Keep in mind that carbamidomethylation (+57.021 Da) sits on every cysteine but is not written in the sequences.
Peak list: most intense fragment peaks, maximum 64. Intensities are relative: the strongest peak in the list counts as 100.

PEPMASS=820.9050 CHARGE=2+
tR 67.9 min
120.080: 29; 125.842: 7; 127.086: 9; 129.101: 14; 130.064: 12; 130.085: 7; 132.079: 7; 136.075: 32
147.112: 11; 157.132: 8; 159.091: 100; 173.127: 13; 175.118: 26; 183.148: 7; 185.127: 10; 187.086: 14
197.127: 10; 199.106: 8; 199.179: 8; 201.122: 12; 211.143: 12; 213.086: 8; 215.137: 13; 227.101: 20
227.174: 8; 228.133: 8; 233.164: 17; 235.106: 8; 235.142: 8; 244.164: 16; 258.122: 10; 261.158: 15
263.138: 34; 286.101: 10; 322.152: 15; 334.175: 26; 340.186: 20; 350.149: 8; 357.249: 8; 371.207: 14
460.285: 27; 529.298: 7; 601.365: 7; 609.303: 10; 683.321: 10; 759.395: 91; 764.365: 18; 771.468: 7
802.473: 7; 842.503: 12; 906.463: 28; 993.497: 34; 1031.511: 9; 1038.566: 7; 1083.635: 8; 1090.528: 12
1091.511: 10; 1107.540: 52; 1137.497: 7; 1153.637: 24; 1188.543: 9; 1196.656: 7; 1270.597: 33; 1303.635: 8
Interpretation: LAWYNSFPSDATLR (0.99)
Modified residues: none
Chemical formula: C76H109N19O22
Monoisotopic mass: 1639.7995 Da
Error: -2.4 ppm
Share of listed intensity explained: 53%
Bonds covered: 9 of 13
Protein's organism: Homo sapiens
Precursor neutral mass: 1639.795 Da
Order taken from the database: P8-D10, A11-L13
Fragment annotation: imm F 120.080 | imm Y 136.075 | a2 157.132 | imm W 159.091 | y1 175.118 | b2 185.127 | internal TL-H2O 197.127 | internal TL 215.137 | internal SF 235.106 | internal AW 258.122 | internal WY-CO 322.152 | internal WY 350.149 | b3 371.207 | y4 460.285 | y7 759.395 | y13++ 764.365 | y8 906.463 | y9 993.497 | y10 1107.540 | y11 1270.597

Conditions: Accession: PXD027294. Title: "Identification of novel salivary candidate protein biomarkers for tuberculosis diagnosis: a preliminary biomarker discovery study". Species sampled: Homo sapiens. Recorded for this sample: material: saliva. Protease: trypsin. Instrument used: Q Exactive. Fragmentation used: HCD.